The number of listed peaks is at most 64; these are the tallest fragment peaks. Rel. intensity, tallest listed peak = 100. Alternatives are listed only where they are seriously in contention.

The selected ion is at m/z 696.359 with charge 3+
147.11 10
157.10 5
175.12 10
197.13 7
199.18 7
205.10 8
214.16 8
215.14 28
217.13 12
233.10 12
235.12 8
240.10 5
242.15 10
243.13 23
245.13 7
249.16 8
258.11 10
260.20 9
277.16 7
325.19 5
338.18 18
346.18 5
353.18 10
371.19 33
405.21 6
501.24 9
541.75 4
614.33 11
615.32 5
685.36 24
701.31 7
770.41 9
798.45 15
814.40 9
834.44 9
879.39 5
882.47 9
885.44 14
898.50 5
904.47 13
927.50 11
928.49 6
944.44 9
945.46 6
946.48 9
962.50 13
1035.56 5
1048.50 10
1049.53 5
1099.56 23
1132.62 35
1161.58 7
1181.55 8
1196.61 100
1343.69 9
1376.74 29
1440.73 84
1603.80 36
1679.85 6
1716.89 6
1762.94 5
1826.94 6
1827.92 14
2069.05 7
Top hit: IEQLYPFPHQAM[Oxidation]QEVLK - firm, 99%
Mods: oxidation on M12
Monoisotopic mass: 2086.0557 Da
Explained intensity: 66%
Bond coverage: 11 of 16
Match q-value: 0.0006
Peak labels:
ion	m/z
y1	147.11
y2	260.20
y7	834.44
y8	962.50
y9	1099.56
y10	1196.61
y11	1343.69
y12	1440.73
y13	1603.80
y14	1716.89
b2	243.13
b3	371.19
y8-CH4SO	898.50
y9-CH4SO	1035.56
y10-CH4SO	1132.62
y12-CH4SO	1376.74
y15-H2O	1826.94
y15-NH3	1827.92
b3-H2O	353.18
a2	215.14
QL-CO internal	214.16
PF-CO internal	217.13
PH internal	235.12
EQ-H2O internal	240.10
QL internal	242.15
PF internal	245.13
LY-CO internal	249.16
EQ internal	258.11
LY internal	277.16
QLY internal	405.21

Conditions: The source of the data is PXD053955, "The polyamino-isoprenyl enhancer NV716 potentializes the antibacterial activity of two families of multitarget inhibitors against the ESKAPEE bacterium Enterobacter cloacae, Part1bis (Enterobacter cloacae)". Sample origin: Enterobacter cloacae. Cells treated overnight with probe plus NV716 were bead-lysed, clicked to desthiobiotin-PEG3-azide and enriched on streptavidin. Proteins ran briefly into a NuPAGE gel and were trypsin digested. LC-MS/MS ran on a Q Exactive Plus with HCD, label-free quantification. The sample: strain: ATCC 23355; material: cell lysate; extract: streptavidin enrichment of click-labelled proteins. Digestion: trypsin. Data acquired on Q Exactive Plus. The software merged each recognised isotope cluster into one peak at charge 1.